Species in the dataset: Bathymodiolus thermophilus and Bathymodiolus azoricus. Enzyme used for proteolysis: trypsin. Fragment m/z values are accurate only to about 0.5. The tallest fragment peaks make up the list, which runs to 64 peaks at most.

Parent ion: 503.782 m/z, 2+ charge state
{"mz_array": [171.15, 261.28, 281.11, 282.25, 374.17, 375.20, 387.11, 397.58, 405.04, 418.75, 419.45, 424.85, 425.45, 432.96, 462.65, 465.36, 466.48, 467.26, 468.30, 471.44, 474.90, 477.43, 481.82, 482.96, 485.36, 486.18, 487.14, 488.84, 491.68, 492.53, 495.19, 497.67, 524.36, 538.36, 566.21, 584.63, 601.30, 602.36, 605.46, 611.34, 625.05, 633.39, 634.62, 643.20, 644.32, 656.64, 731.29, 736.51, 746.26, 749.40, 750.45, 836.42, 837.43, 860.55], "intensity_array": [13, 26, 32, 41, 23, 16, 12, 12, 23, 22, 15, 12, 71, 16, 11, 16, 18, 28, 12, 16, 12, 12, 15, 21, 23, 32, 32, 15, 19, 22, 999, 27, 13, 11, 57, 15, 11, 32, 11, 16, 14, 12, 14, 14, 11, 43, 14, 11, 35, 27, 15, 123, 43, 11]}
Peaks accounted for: 261.28 (y(2)) | 374.17 (y(3)) | 487.14 (y(4)) | 602.36 (y(5)) | 749.40 (y(6)) | 836.42 (y(7)) | 418.75 (y(7)^2) | 405.04 (b(4)) | 746.26 (b(7)) | 495.19 (p-H2O^2) | 750.45 (y(6) M+1) | 837.43 (y(7) M+1)
Candidates, best first:
- GLSFDLINK: 99%
Modified residues: none
Monoisotopic mass: 1005.5495 Da
Matched intensity: 63%
Cleavages seen: 6 of 8
Measured neutral mass: 1005.549 Da